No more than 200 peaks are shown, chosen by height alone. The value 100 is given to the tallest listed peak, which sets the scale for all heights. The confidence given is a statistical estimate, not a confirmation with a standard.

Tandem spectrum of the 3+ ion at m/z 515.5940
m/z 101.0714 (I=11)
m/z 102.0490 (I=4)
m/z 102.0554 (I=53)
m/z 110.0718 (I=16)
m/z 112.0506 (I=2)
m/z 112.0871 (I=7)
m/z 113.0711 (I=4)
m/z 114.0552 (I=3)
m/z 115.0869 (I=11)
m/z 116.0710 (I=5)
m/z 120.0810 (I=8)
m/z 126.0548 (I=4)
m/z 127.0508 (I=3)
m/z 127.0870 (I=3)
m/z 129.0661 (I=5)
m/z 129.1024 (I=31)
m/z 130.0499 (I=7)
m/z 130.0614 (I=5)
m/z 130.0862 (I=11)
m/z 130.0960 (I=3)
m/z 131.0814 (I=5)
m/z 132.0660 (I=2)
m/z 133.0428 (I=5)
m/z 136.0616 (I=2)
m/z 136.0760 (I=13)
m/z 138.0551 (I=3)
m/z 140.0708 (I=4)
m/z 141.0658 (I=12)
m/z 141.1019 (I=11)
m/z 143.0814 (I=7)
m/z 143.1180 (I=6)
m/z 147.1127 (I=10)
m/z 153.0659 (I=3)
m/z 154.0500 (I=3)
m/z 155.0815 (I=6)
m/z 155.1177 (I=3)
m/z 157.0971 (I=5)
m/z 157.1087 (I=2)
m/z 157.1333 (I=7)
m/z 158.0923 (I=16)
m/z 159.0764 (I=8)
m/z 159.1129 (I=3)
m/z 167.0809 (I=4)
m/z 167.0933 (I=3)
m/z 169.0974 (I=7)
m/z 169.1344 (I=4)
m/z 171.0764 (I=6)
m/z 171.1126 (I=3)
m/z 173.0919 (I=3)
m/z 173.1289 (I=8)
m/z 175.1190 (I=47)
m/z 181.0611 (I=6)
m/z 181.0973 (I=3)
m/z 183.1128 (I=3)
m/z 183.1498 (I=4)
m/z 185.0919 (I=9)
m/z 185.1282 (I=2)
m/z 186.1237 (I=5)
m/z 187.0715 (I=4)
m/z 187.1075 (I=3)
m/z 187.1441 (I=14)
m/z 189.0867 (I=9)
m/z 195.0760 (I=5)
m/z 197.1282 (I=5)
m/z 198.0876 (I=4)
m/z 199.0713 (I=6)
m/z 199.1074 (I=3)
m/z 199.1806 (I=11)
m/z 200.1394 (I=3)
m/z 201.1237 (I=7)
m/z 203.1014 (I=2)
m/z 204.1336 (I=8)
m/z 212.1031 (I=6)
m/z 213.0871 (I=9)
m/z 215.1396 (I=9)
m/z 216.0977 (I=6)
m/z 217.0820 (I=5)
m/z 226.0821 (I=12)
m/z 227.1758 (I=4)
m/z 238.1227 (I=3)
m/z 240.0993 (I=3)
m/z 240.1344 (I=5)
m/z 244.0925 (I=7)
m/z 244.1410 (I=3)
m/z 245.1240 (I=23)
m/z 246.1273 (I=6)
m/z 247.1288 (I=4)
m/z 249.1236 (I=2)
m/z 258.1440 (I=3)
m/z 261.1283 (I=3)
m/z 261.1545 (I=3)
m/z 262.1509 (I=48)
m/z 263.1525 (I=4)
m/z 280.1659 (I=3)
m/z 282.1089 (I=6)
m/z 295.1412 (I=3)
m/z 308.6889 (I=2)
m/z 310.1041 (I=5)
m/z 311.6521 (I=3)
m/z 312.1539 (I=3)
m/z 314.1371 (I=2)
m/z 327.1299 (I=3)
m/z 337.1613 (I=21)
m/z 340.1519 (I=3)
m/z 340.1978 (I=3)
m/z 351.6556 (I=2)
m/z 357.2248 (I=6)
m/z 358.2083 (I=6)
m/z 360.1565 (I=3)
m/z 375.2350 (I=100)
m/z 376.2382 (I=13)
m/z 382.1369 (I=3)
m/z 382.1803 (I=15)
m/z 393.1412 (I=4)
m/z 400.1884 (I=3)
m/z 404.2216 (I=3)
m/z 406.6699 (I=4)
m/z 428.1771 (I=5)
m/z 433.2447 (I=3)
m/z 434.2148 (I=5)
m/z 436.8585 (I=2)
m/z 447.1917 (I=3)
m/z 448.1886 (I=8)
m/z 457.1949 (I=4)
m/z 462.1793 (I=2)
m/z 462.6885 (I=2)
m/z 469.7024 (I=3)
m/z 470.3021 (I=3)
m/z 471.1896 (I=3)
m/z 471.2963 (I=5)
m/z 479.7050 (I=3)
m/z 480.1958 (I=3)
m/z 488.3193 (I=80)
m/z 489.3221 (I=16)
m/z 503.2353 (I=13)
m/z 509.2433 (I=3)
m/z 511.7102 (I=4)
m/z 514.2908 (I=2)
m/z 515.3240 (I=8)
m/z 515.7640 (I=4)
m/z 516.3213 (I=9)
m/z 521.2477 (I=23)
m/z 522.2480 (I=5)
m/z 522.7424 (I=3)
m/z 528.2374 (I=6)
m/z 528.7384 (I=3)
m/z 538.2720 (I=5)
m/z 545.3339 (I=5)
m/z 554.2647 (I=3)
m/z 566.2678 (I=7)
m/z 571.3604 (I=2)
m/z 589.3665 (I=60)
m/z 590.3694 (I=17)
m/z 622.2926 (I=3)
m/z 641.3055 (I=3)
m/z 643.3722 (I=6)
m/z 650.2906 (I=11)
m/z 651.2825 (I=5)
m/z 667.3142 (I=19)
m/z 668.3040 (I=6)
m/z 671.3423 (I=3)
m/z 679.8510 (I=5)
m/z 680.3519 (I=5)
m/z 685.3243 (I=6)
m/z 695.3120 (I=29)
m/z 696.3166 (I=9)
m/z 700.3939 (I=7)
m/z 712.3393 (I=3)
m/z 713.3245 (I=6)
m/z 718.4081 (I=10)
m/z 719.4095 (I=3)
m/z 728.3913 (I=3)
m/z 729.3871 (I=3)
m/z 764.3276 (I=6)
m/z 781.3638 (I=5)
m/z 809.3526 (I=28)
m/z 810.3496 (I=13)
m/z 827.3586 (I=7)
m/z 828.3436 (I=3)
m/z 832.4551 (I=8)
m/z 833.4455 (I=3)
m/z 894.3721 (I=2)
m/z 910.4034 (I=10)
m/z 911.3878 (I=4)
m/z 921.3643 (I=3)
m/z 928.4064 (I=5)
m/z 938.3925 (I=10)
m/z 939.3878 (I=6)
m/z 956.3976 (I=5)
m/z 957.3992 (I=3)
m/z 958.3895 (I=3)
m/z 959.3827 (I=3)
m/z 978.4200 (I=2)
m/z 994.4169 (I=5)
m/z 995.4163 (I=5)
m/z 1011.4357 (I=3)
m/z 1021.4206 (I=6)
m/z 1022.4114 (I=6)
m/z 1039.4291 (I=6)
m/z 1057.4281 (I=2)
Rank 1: [+57.0215]-EGRPSENETLISR, moderate; or E[+57.0215]GRPSENETLISR, very weak
Positional isomers that this scan does not fully resolve.
Measured neutral mass: 1543.760 Da
Labelled peaks (first sequence): y3 at 375.2350, y4 at 488.3193, y5 at 589.3665, immonium E at 102.0554, y2 at 262.1509, y1 at 175.1190, b6-H2O at 695.3120, b7-H2O at 809.3526, y2-NH3 at 245.1240, y5 isotope at 590.3694, y4 isotope at 489.3221, y1-NH3 at 158.0923, b3-H2O at 382.1803, int TL-CO at 187.1441, b7-H2O isotope at 810.3496, y3 isotope at 376.2382, b2-H2O at 226.0821, int LI-CO at 199.1806, b8-H2O at 938.3925, y6 at 718.4081, int TL at 215.1396, b6-H2O isotope at 696.3166, int SE-CO at 189.0867, int PS at 185.0919, a1 at 159.0764, y7 at 832.4551, int IS-CO at 173.1289, y6-H2O at 700.3939, b2 at 244.0925, immonium R-NH3 at 112.0871, b7 at 827.3586, int IS at 201.1237, b5-H2O at 566.2678, y3-NH3 at 358.2083, b6 at 713.3245, int SE-H2O at 199.0713, a2 at 216.0977, a6 at 685.3243, y3-H2O at 357.2248, y2-NH3 isotope at 246.1273, b8-H2O isotope at 939.3878, int SE at 217.0820, y12^2+ isotope at 680.3519, y12^2+ at 679.8510, a8 at 928.4064, int PSEN at 428.1771, int PS-CO at 157.0971, b8 at 956.3976, int TL-H2O at 197.1282, y4-NH3 at 471.2963, int PS-H2O at 167.0809, b1 at 187.0715, y2 isotope at 263.1525, int LI at 227.1758, int IS-H2O at 183.1128, y2-H2O at 244.1410, b8 isotope at 957.3992, y6 isotope at 719.4095, y12-NH3^2+ at 671.3423, b8-H2O^2+ at 469.7024, b4^2+ at 249.1236, y5-H2O at 571.3604, int PSE at 314.1371, y1-H2O at 157.1087

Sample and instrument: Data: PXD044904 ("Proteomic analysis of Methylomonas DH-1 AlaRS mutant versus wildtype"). Source organism: Methylomonas sp. Experimental condition: strain: DH-1; material: cells; medium: nitrate mineral salts medium with 20% methane. Proteins were proteolysed with trypsin. Setup: Q Exactive Plus, HCD.